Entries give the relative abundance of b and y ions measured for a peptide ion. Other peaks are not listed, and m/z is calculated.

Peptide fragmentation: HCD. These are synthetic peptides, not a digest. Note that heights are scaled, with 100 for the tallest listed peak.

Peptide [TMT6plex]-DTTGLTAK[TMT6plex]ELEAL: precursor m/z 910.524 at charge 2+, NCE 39
132.102 3 y1; 203.139 2 y2; 345.197 100 b1; 446.245 32 b2; 547.292 23 b3; 604.314 41 b4; 623.874 24 b8^2+; 687.906 1 y11^2+;
688.395 46 b9^2+; 717.398 29 b5; 744.937 16 b10^2+; 809.459 23 b11^2+; 818.446 26 b6; 844.977 8 b12^2+; 889.483 14 b7; 931.566 8 y6;
1002.603 5 y7; 1103.651 6 y8; 1216.735 1 y9; 1246.741 1 b8; 1273.756 4 y10; 1374.804 2 y11; 1375.783 2 b9; 1475.852 2 y12

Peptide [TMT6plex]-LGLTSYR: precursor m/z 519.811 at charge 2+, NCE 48
175.119 100 y1; 338.182 14 y2; 343.254 30 b1; 400.276 87 b2; 425.214 8 y3; 513.360 55 b3; 526.262 7 y4; 614.407 29 b4;
696.367 18 y6; 701.440 9 b5

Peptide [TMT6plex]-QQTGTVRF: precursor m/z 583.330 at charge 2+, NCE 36
166.086 24 y1; 322.187 10 y2; 358.229 34 b1; 486.287 28 b2; 500.790 56 b7^2+; 579.325 16 y5; 587.335 29 b3; 644.357 34 b4;
680.373 21 y6; 745.404 100 b5; 808.431 40 y7; 844.473 52 b6

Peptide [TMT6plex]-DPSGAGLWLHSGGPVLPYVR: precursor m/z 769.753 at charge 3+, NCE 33
175.119 18 y1; 345.197 38 b1; 534.303 29 y4; 591.325 68 y11^2+; 632.338 56 b10^2+; 647.388 9 y5; 647.867 15 y12^2+; 657.341 9 b5;
675.854 38 b11^2+; 704.365 12 b12^2+; 714.362 38 b6; 732.875 29 b13^2+; 740.907 12 y13^2+; 781.402 3 b14^2+; 827.446 91 b7; 830.936 21 b15^2+;
843.509 26 y7; 887.478 21 b16^2+; 900.530 21 y8; 957.552 76 y9; 982.031 15 y19^2+; 1013.525 50 b8; 1044.584 100 y10; 1126.609 59 b9;
1181.643 50 y11; 1294.727 12 y12

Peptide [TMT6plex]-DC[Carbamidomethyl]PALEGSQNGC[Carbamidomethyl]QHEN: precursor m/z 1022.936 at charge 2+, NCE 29
345.197 40 b1; 399.162 58 y3; 505.228 38 b2; 527.221 8 y4; 537.207 5 y9^2+; 673.318 29 b4; 687.252 6 y5; 744.273 13 y6;
786.402 36 b5; 858.316 12 y7; 892.388 53 b14^2+; 915.444 55 b6; 956.909 100 b15^2+; 972.466 18 b7; 1059.498 20 b8; 1073.406 6 y9;
1130.428 15 y10; 1187.556 21 b9; 1259.471 11 y11; 1301.599 16 b10; 1358.621 9 b11; 1518.651 7 b12; 1540.645 6 y14; 1646.710 21 b13

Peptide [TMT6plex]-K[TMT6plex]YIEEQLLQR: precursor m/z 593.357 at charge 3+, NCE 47
175.119 100 y1; 294.218 48 b1^2+; 303.178 21 y2; 375.749 44 b2^2+; 416.262 12 y3; 432.291 29 b3^2+; 496.813 45 b4^2+; 529.346 15 y4;
561.334 48 b5^2+; 587.428 17 b1; 625.363 34 b6^2+; 657.404 19 y5; 750.491 6 b2; 786.447 13 y6; 915.489 11 y7; 1028.573 10 y8;
1121.661 8 b5; 1191.637 7 y9

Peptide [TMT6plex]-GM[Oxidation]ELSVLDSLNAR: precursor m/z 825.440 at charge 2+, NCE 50
175.119 86 y1; 246.156 27 y2; 287.192 51 b1; 338.175 3 y6^2+; 360.199 10 y3; 434.227 5 b2; 473.283 11 y4; 560.315 100 y5;
563.270 15 b3; 675.342 7 y6; 676.354 5 b4; 763.386 7 b5; 788.426 4 y7; 862.454 2 b6; 887.495 7 y8; 974.527 2 y9;
1087.611 2 y10

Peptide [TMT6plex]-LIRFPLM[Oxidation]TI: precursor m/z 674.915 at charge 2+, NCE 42
132.102 31 y1; 233.150 63 y2; 343.254 100 b1; 380.258 23 b4^2+; 428.784 40 b5^2+; 456.338 54 b2; 485.326 69 b6^2+; 558.844 9 b7^2+;
612.439 23 b3; 759.508 9 b4; 969.645 20 b6

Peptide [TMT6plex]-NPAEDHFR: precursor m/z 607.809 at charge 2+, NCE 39
175.119 41 y1; 322.187 10 y2; 344.213 68 b1; 436.206 2 y7^2+; 441.266 3 b2; 447.219 12 b6^2+; 459.246 100 y3; 512.303 8 b3;
520.754 3 b7^2+; 574.273 10 y4; 641.346 13 b4; 703.316 2 y5; 756.373 64 b5; 774.353 3 y6; 871.406 28 y7; 893.431 7 b6

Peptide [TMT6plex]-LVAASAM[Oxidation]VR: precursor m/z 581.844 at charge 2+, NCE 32
175.119 70 y1; 274.187 23 y2; 343.254 100 b1; 442.323 55 b2; 513.360 33 b3; 584.397 36 b4; 650.329 16 y6; 671.429 48 b5;
721.366 43 y7; 742.466 83 b6; 820.435 70 y8; 889.501 45 b7; 988.570 25 b8

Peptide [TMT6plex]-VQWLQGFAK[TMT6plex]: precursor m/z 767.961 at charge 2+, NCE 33
329.239 100 b1; 376.276 50 y1; 447.313 40 y2; 457.297 80 b2; 594.381 20 y3; 643.377 50 b3; 651.403 60 y4; 756.461 40 b4;
779.461 40 y5; 884.519 20 b5; 892.545 30 y6; 1078.625 20 y7; 1206.683 20 y8

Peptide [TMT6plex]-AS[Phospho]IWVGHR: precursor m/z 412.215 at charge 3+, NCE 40
156.593 5 y2^2+; 175.119 81 y1; 185.103 4 y3^2+; 234.638 4 y4^2+; 301.207 21 b1; 312.178 10 y2; 369.199 100 y3; 468.206 6 b2;
468.268 67 y4; 581.290 2 b3; 654.347 7 y5; 767.369 2 b4

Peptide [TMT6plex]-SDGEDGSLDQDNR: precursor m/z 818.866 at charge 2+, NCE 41
175.119 25 y1; 289.162 100 y2; 317.202 11 b1; 404.189 4 y3; 432.229 37 b2; 489.251 6 b3; 532.247 45 y4; 618.293 13 b4;
647.274 4 y5; 733.320 32 b5; 760.358 2 y6; 790.342 11 b6; 847.390 3 y7; 877.374 18 b7; 904.412 35 y8; 990.458 4 b8;
1019.439 4 y9; 1105.485 14 b9; 1205.503 13 y11; 1233.543 1 b10; 1320.530 2 y12; 1348.570 4 b11

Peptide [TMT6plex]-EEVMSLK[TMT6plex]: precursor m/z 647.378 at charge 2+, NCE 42
359.213 43 b1; 376.276 58 y1; 488.255 100 b2; 489.360 21 y2; 576.392 34 y3; 587.324 59 b3; 707.432 28 y4; 718.364 35 b4;
805.396 29 b5; 806.501 9 y5; 918.480 7 b6; 935.543 9 y6